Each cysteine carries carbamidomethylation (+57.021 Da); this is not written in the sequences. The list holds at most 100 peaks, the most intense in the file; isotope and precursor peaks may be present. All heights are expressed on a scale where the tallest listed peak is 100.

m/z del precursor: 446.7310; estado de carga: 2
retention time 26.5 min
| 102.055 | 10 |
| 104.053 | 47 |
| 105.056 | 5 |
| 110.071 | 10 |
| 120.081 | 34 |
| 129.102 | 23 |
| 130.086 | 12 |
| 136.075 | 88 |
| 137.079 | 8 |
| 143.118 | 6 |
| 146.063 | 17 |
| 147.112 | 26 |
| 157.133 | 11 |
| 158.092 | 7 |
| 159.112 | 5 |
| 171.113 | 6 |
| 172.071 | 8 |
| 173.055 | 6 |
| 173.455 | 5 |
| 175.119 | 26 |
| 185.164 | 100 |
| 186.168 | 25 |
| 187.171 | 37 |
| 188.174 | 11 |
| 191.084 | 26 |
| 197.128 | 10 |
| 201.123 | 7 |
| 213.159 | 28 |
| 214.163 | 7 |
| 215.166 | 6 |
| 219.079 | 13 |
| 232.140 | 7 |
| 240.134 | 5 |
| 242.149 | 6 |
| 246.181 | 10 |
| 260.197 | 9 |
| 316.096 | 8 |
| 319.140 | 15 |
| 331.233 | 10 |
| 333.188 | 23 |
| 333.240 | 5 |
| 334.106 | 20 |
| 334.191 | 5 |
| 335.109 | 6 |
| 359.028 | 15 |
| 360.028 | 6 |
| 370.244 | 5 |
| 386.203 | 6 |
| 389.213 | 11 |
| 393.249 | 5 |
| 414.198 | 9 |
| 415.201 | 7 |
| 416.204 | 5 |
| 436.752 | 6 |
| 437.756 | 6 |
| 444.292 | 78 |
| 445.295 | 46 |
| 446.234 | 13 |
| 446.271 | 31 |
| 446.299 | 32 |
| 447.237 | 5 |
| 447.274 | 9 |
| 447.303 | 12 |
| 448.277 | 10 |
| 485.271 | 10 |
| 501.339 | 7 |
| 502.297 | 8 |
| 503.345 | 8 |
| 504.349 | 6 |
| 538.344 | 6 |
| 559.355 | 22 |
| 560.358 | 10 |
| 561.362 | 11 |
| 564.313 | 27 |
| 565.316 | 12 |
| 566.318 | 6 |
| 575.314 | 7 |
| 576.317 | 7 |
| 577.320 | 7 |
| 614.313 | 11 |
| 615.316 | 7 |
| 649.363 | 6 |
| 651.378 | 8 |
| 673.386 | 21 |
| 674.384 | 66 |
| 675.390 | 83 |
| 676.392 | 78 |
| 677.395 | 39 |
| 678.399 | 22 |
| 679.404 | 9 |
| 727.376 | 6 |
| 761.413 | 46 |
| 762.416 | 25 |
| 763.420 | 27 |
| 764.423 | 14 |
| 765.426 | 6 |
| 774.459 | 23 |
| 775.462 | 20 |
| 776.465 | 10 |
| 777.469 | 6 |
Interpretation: MSDLLTGR
Confidence: near certain
Close rivals: none found
PTMs: none | Chemical formula: C36H65N11O13S | Precursor error: -1.1 ppm | Matched intensity: 21% | Cleavages seen: 6 of 7 | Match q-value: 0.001 | Protein match: Phosphoribosylformylglycinamidine synthase (purL, P15254) | Location: 1072-1079 | Precursor neutral mass: 891.447 Da | Specificity: one end was not made by the enzyme | Order taken from the database: none
Assignments:
175.119 y1
232.140 y2
333.188 y3
559.355 y5
674.384 y6
761.413 y7
219.079 b2
334.106 b3
158.092 y1-NH3
316.096 b3-H2O
191.084 a2
104.053 M immonium
105.056 M immonium isotope
334.191 y3 isotope
335.109 b3 isotope
560.358 y5 isotope
762.416 y7 isotope

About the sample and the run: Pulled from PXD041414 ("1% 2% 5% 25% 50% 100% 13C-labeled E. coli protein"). The sample was obtained from Escherichia coli. Sample details: material: cells; medium: M9 minimal medium with glucose; extract: TCA-acetone protein extract, FASP tryptic digest; treatment: 13C-glucose labelling; dose: 5% 13C atom abundance. The proteins had been digested by trypsin. Which instrument and fragmentation? Orbitrap Fusion and HCD.